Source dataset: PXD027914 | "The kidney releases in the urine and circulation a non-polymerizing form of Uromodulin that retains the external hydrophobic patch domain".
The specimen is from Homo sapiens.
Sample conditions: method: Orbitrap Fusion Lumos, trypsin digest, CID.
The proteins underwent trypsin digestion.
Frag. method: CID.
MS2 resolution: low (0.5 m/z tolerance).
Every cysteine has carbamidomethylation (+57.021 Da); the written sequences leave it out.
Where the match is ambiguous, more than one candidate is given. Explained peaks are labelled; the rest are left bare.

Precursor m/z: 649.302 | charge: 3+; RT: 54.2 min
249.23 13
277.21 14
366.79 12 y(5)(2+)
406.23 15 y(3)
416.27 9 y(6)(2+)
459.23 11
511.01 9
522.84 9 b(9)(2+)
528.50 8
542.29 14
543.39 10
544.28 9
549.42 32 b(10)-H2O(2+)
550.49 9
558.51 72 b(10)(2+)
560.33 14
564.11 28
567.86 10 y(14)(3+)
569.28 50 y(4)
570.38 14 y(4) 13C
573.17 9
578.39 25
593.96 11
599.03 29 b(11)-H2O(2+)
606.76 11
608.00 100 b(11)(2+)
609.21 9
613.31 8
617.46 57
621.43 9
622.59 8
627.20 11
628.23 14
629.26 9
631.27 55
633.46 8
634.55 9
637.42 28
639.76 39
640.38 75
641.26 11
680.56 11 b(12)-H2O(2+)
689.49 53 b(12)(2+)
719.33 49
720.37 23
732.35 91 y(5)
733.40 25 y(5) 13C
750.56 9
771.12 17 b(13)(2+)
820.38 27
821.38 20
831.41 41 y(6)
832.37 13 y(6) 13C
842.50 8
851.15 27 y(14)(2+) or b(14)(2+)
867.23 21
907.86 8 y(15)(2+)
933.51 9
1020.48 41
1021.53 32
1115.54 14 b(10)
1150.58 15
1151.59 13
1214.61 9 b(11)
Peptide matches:
* MNSLRPEDTAVYYCAR 0.99
PTMs: only the fixed ones
Theoretical neutral mass: 1944.8822 Da
Intensity explained: 45%
Bonds covered: 7 of 15
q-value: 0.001
Source protein: Immunoglobulin gamma-1 heavy chain (P0DOX5)
Taxon: Homo sapiens
Order not shown by the fragments: S3-T9, C14-R16